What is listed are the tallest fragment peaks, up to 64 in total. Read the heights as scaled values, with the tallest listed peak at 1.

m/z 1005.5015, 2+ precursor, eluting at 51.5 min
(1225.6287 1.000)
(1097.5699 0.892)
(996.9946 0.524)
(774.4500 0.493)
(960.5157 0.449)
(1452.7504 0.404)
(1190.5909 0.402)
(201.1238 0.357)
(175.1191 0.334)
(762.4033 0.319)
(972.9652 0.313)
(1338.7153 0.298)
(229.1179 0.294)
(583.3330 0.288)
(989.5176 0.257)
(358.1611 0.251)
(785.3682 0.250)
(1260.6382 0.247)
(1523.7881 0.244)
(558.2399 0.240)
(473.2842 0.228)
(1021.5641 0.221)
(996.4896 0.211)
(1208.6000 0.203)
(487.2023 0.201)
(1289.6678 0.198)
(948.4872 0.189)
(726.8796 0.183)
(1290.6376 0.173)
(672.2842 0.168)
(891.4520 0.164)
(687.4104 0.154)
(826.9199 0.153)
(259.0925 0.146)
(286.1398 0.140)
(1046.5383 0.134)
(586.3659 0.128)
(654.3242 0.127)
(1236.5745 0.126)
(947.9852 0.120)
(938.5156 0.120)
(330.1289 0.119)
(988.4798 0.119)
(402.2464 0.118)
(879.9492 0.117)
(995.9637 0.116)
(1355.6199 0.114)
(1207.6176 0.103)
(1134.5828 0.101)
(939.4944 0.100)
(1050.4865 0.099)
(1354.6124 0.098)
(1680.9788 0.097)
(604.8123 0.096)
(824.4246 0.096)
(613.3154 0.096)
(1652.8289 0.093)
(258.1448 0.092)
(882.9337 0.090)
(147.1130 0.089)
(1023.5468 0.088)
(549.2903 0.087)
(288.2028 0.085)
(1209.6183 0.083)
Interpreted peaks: 175.1191 y1 | 201.1238 a2 | 229.1179 b2 | 259.0925 internal EE | 288.2028 y2 | 330.1289 internal EEA | 358.1611 b3 | 402.2464 y3 | 473.2842 y4 | 487.2023 b4 | 549.2903 y9²⁺ | 558.2399 b5 | 586.3659 y5 | 604.8123 y10-NH3²⁺ | 613.3154 y10²⁺ | 672.2842 b6 | 687.4104 y6 | 726.8796 y12²⁺ | 762.4033 y13²⁺ | 774.4500 y7 | 785.3682 b7 | 826.9199 y14²⁺ | 882.9337 y15-NH3²⁺ | 891.4520 y15²⁺ | 947.9852 y16²⁺ | 948.4872 y16²⁺+i | 960.5157 y8 | 996.4896 parent-H2O²⁺ | 996.9946 parent-NH3²⁺ | 1050.4865 b9 | 1097.5699 y9 | 1207.6176 y10-H2O | 1208.6000 y10-NH3 | 1225.6287 y10 | 1338.7153 y11 | 1452.7504 y12 | 1523.7881 y13 | 1652.8289 y14
First choice: DLEEANIQHE[Carbamidomethyl]STLANLR
Est. probability: 90%
PTMs: carbamidomethylation on E10; Elemental formula: C83H136N26O32; Precursor error: +3.5 ppm; Bond coverage: 16 of 16; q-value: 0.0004

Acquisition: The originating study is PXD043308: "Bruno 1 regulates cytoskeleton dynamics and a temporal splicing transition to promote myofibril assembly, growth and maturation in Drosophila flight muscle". The sample analysed here came from Drosophila melanogaster. Sample conditions: material: flight muscle. Digestion protease: trypsin. The fragmentation method was HCD, and the measurements were made on Q Exactive HF.